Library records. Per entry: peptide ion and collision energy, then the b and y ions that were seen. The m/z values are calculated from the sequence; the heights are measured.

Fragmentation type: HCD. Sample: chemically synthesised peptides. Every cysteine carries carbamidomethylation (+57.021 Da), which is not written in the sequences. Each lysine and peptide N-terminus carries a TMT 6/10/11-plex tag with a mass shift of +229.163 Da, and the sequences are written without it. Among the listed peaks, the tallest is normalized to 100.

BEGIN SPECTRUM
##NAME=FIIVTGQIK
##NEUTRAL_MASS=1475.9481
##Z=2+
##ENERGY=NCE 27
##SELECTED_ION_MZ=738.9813
ProductMz intensity assignment
376.276   81        y1
377.239   84        b1
489.360   28        y2
490.323   93        b2
603.407   97        b3
617.418   13        y3
674.440   68        y4
702.475   89        b4
775.488   100       y5
803.523   43        b5
860.544   14        b6
874.556   74        y6
987.640   61        y7
1100.724  41        y8
1101.687  30        b8
END SPECTRUM

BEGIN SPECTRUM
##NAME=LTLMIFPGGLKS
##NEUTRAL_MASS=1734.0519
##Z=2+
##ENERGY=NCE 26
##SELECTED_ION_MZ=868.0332
ProductMz intensity assignment
343.254   39        b1
444.302   25        b2
463.308   9         y2
557.386   32        b3
576.392   4         y3
688.427   46        b4
690.435   9         y5
787.488   100       y6
801.511   64        b5
815.512   46        b11^2
934.556   51        y7
948.579   58        b6
1047.640  25        y8
1178.681  14        y9
1291.765  5         y10
1392.812  9         y11
END SPECTRUM

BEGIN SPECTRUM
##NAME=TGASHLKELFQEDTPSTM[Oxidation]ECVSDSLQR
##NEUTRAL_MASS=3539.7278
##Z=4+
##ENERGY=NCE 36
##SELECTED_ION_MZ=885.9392
ProductMz intensity assignment
175.119   26        y1
303.178   8         y2
331.218   5         b1
342.187   14        b5^2
385.241   6         b7^3
388.239   2         b2
398.729   3         b6^2
416.262   5         y3
428.255   28        b8^3
459.276   6         b3
465.950   18        b9^3
503.294   49        y4
514.973   9         b10^3
546.308   12        b4
557.659   14        b11^3
577.358   21        b7^2
600.673   14        b12^3
618.321   16        y5
620.768   2         y10^2
639.016   38        b13^3
641.880   38        b8^2
671.292   2         y11^2
672.698   16        b14^3
683.367   11        b5
698.422   46        b9^2
705.049   4         b15^3
705.353   78        y6
734.060   2         b16^3
763.335   15        y13^2
771.956   34        b10^2
796.451   7         b6
804.421   35        y7
835.985   34        b11^2
900.506   23        b12^2
958.020   100       b13^2
964.452   43        y8
1008.544  46        b14^2
1093.494  42        y9
1100.586  8         b16^2
1151.110  4         b17^2
1240.530  9         y10
1341.577  5         y11
1428.609  6         y12
1525.662  8         y13
END SPECTRUM

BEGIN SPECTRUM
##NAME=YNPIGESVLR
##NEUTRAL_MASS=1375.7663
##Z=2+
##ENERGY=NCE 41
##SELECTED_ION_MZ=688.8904
ProductMz intensity assignment
175.119   85        y1
288.203   9         y2
387.271   4         y3
393.234   62        b1
474.303   41        y4
507.276   100       b2
604.329   17        b3
660.367   22        y6
717.413   28        b4
773.452   12        y7
774.435   19        b5
870.504   63        y8
903.477   27        b6
984.547   41        y9
990.509   39        b7
1089.578  5         b8
1202.662  10        b9
END SPECTRUM